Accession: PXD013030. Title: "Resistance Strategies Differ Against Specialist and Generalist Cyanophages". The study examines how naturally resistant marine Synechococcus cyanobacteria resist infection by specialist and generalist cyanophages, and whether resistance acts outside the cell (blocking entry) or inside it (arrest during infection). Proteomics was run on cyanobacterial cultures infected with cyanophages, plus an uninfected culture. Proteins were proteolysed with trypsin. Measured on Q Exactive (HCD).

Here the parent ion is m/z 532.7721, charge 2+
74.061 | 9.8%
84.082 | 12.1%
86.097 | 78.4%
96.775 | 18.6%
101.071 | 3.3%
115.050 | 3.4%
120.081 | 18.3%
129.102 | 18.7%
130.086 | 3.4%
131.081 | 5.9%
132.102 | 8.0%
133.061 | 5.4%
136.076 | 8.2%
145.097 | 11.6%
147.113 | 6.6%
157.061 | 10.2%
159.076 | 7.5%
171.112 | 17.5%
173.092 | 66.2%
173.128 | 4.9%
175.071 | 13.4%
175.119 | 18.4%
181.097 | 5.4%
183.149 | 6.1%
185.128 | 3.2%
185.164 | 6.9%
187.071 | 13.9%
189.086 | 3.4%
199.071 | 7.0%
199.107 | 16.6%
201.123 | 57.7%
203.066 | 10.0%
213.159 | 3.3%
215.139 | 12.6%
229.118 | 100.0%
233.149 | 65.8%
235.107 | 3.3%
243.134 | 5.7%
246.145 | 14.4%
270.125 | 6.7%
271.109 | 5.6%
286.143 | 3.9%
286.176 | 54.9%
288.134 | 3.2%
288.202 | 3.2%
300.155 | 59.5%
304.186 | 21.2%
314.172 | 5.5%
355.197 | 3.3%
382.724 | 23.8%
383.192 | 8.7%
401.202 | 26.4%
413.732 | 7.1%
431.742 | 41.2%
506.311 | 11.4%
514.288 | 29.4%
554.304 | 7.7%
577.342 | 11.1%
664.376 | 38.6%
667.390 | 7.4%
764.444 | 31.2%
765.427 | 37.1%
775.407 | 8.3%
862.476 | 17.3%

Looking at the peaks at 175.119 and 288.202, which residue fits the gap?
The spacing of 113.083 matches leucine or isoleucine (L/I), whose residue mass is 113.084.

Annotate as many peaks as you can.
y1 175.119; y2 288.202; y4 506.311; y5 577.342; y6 664.376; y7 765.427; y8 862.476; y8^2+ 431.742; b2 203.066; a2 175.071; imm(T) 74.061; imm(L/I) 86.097; imm(F) 120.081

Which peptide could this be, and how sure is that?
SDPTSAAFLR (confidence 99%)

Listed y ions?
y1, y2, y4, y5, y6, y7 and y8.

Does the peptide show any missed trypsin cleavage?
None present.